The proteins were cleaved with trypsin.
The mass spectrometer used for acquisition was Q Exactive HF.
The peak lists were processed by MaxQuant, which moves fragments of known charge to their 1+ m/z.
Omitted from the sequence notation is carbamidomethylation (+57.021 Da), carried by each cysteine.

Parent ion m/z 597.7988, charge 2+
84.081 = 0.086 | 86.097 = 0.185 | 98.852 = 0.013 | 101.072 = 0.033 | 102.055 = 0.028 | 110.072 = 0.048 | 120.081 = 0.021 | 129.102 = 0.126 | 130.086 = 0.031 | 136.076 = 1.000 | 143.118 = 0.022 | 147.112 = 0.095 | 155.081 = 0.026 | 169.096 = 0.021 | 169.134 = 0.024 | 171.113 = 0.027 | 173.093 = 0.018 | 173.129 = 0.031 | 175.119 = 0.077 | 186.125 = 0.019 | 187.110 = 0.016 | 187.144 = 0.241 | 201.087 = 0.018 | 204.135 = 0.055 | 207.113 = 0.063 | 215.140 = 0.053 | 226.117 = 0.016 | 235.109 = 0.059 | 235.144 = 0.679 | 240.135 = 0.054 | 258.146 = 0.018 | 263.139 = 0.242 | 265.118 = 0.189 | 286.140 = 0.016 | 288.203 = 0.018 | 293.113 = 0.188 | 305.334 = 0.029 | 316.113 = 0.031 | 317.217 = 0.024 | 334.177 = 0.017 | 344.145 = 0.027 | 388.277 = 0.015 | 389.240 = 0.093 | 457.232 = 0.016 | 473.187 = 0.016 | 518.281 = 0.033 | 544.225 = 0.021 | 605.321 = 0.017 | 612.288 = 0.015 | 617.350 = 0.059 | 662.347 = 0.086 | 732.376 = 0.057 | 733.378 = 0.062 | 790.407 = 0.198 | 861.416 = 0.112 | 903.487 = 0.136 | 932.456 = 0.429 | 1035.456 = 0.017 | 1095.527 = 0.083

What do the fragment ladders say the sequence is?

A precursor at m/z 597.7988 with charge 2+ means a neutral mass of 1193.583 Da.

Beginning at water plus a proton (19.018), read the y ions from the C-terminus:
y1 147.112: +128.094 = K
y3 389.240: +242.128 = a gap that could be E + L/I, or K + N
y4 518.281: +129.041 = E
y5 617.350: +99.069 = V
y6 732.376: +115.026 = D
y7 861.416: +129.040 = E
y8 932.456: +71.040 = A
y9 1095.527: +163.071 = Y
Delta (MH+ - last y): 99.06 = V

Stepping through the b ions from the N-terminus, beginning from a proton (1.007):
b2 263.139: +262.132 = a gap that could be V + Y
b3 334.177: +71.038 = A

These singly charged ions give only part of the sequence: VYAEDVE<242.128>K.

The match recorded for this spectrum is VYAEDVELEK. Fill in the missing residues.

Gap 242.128 -> LE (242.127)
Calculated mass 1193.582 Da; observed 1193.583 Da.

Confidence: 99%
Annotation: 136.076: immonium Y, 235.144: a2, 932.456: y8, 263.139: b2, 86.097: immonium L/I, 129.102: y1-H2O, 861.416: y7, 147.112: y1, 389.240: y3, 84.081: immonium K-NH3, 1095.527: y9, 207.113: int(YA-CO), 235.109: int(YA), 617.350: y5, 732.376: y6, 518.281: y4, 130.086: y1-NH3, 316.113: int(AED), 102.055: immonium E, 344.145: int(EDV), 201.087: int(AE), 173.093: int(AE-CO), 258.146: y2-H2O, 334.177: b3, 457.232: int(DVEL), 473.187: int(EDVE)